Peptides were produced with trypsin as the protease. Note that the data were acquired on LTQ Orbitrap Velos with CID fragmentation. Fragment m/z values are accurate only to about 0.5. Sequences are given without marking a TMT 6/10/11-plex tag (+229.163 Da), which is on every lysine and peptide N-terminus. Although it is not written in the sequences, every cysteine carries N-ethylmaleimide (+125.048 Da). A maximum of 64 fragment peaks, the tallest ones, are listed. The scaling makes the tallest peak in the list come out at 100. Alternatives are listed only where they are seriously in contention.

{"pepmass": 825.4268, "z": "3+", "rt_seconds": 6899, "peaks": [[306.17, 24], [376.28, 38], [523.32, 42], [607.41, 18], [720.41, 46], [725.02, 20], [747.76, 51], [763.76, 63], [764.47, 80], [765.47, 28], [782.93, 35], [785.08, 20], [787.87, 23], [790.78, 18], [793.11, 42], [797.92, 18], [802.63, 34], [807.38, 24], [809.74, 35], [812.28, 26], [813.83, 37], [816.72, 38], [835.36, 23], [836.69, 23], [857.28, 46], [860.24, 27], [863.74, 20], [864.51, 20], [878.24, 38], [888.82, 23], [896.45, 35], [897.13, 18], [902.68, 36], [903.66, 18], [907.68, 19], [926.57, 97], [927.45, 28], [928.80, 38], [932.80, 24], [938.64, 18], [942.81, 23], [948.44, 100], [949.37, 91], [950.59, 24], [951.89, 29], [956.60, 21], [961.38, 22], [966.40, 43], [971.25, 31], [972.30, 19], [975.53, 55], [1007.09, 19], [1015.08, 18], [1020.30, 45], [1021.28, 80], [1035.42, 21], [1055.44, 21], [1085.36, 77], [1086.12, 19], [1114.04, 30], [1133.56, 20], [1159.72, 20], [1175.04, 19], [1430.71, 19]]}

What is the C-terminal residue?
Residue: arginine (R).

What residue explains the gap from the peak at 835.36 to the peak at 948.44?
A gap of 113.08 fits leucine or isoleucine (L/I), residue mass 113.08.

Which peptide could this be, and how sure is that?
TYICLPPAQLYHWVEMR (confidence 99%)

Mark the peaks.
y2+ 306.17
b8++ or b3+ 607.41
y5+ 720.41
y12++ 763.76
a4+ 807.38
b11++ 809.74
b4+ 835.36
y6+ 857.28
b12++ 878.24
b5+ 948.44
b13++ 971.25
y7+ 1020.30
b15++ 1085.36
y8+ 1133.56